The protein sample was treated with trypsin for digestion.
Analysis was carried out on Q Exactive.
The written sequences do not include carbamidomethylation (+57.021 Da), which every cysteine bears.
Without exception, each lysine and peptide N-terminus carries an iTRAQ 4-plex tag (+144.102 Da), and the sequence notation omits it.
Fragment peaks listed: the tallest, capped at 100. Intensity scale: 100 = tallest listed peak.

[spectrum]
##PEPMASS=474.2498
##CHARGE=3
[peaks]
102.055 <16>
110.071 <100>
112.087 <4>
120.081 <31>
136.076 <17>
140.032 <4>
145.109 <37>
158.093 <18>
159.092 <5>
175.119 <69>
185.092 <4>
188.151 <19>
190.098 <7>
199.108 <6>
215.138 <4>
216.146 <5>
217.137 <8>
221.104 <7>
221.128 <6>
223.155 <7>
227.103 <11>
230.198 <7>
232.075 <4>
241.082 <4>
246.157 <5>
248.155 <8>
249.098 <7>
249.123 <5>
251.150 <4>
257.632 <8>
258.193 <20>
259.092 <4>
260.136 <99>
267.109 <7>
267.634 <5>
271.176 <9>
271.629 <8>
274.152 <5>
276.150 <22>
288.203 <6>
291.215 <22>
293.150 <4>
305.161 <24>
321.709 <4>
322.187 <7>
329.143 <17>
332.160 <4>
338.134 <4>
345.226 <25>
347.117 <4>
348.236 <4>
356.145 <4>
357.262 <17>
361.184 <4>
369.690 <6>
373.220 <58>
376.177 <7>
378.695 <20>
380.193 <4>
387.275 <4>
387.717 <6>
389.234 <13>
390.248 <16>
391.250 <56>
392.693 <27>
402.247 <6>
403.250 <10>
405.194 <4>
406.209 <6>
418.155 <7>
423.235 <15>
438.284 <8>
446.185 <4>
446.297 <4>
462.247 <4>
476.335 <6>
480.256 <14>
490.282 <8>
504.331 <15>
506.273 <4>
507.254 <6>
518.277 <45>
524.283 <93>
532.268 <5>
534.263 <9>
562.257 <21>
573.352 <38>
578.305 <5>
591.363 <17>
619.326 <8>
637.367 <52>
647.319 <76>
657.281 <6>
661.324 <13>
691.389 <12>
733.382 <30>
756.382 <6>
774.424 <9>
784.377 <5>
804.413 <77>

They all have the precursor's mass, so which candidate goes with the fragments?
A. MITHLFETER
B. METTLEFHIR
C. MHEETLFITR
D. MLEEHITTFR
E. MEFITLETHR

MLEEHITTFR (D). Matched b and y ions by option: 5 for A, 4 for B, 3 for C, 13 for D and 3 for E.

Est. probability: 99%
Peak assignments: y1 = 175.119, y2 = 322.187, y3 = 423.235, y4 = 524.283, y5 = 637.367, y6 = 774.424, y6(2+) = 387.717, b1 = 276.150, b2 = 389.234, b3 = 518.277, b4 = 647.319, b5 = 784.377, b5(2+) = 392.693, y1-NH3 = 158.093, y2-NH3 = 305.161, y3-NH3 = 406.209, y4-H2O = 506.273, y4-NH3 = 507.254, a1 = 248.155, a3 = 490.282, a4 = 619.326, a5 = 756.382, int(EHI) = 380.193, E immonium = 102.055, H immonium = 110.071, R-NH3 immonium = 112.087, F immonium = 120.081, tag ion = 145.109